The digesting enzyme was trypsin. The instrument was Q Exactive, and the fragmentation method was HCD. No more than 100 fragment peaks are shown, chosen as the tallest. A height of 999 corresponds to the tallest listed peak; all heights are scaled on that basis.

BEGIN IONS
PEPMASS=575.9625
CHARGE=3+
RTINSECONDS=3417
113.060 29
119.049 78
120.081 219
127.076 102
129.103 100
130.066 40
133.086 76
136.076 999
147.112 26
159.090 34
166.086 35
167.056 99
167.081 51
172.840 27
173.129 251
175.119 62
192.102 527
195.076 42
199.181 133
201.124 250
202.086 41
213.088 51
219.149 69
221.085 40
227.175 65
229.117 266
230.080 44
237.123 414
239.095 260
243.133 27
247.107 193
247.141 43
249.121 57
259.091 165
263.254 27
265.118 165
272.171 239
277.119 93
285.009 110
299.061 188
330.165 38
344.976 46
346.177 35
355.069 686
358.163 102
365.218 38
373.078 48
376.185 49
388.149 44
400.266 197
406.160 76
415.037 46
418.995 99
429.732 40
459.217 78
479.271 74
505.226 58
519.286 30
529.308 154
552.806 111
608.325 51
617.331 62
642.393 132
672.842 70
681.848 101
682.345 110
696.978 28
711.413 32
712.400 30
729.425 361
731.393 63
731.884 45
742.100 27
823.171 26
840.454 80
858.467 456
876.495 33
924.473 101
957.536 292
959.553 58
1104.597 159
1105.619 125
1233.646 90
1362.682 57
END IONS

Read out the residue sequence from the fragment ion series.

The precursor ion at m/z 575.9625 carries charge 3+, so its neutral mass is 1724.866 Da.

y fragments, read from the C-terminus, starting with one water and one proton (19.018):
y1 175.119: +156.101 = R
y2 272.171: +97.052 = P
y3 400.266: +128.095 = K
y4 529.308: +129.042 = E
y5 642.393: +113.085 = L/I
y6 729.425: +87.032 = S
y7 858.467: +129.042 = E
y8 957.536: +99.069 = V
y9 1104.597: +147.061 = F
y10 1233.646: +129.049 = E
y11 1362.682: +129.036 = E
Intact peptide (MH+) less the final y ion: 363.19 = a stretch that the mass alone does not identify

These steps get as far as <363.19>EEFVESLEKPR, leaving the gaps open. Each L may be isoleucine.

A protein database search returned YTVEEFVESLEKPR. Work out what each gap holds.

- YTV: calculated 363.179, observed 363.19
The whole peptide comes to 1724.862 Da, against 1724.866 measured.

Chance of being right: 0.99
Fragment matches: 175.12 [y1] | 272.17 [y2] | 400.27 [y3] | 529.31 [y4] | 642.39 [y5] | 729.43 [y6] | 365.22 [y6²⁺] | 858.47 [y7] | 429.73 [y7²⁺] | 957.54 [y8] | 479.27 [y8²⁺] | 1104.60 [y9] | 552.81 [y9²⁺] | 1233.65 [y10] | 617.33 [y10²⁺] | 1362.68 [y11] | 681.85 [y11²⁺] | 265.12 [b2] | 711.41 [y6-H2O] | 712.40 [y6-NH3] | 840.45 [y7-H2O] | 608.33 [y10-H2O²⁺] | 672.84 [y11-H2O²⁺] | 247.11 [b2-H2O] | 346.18 [b3-H2O] | 237.12 [a2] | 173.13 [internal TV-CO] | 201.12 [internal TV] | 219.15 [internal FV-CO] | 229.12 [internal VE] | 243.13 [internal LE] | 247.14 [internal FV] | 249.12 [internal EF-CO] | 259.09 [internal EE] | 277.12 [internal EF] | 330.17 [internal TVE] | 358.16 [internal VEE] | 376.19 [internal EFV] | 388.15 [internal EEF-H2O] | 406.16 [internal EEF] | 505.23 [internal VEEF] | 120.08 [imm F] | 136.08 [imm Y] | 682.35 [y11²⁺ isotope]